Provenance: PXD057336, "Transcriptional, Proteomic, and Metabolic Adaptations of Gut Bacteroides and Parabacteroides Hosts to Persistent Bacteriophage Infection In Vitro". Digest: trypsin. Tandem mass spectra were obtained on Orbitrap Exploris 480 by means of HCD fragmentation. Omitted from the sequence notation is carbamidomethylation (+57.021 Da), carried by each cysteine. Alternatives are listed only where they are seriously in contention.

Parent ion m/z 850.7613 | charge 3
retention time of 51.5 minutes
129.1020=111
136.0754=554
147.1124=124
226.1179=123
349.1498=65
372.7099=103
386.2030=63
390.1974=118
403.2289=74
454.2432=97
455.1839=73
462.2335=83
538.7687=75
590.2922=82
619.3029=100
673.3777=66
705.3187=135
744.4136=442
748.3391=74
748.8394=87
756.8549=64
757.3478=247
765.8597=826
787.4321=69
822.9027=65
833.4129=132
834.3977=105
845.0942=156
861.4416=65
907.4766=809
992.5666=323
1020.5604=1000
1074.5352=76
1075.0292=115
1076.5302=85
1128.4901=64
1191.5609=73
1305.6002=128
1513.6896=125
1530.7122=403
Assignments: y1 +K at 147.1124, y3 +QQ at 403.2289, y5 +TD at 619.3029, y7 +NK at 861.4416, y9 +NT at 1076.5302, y9^2 at 538.7687, y10 +D at 1191.5609, y11 +N at 1305.6002, y13 +PQ at 1530.7122, y13^2 at 765.8597, b6 at 673.3777, b7 +A at 744.4136, b7^2 at 372.7099, b8 +Y at 907.4766, b8^2 at 454.2432, b9 +I at 1020.5604, y1-H2O at 129.1020, y3-NH3 at 386.2030, y13-NH3 at 1513.6896, y13-H2O^2 at 756.8549, y13-NH3^2 at 757.3478, a9 at 992.5666, int(PQ) at 226.1179, int(PQND) at 455.1839, imm. Y at 136.0754
Sequences that fit:
- FRLANAAYIPQNDNTNKTDQQK	firm, 99%
Elemental formula: C109H172N34O37 | Share of listed intensity explained: 81% | Observed mass: 2549.262 Da | Order not fixed by the main ion series: F1-A6, P10-Q11, N14-T15, N16-K17, T18-D19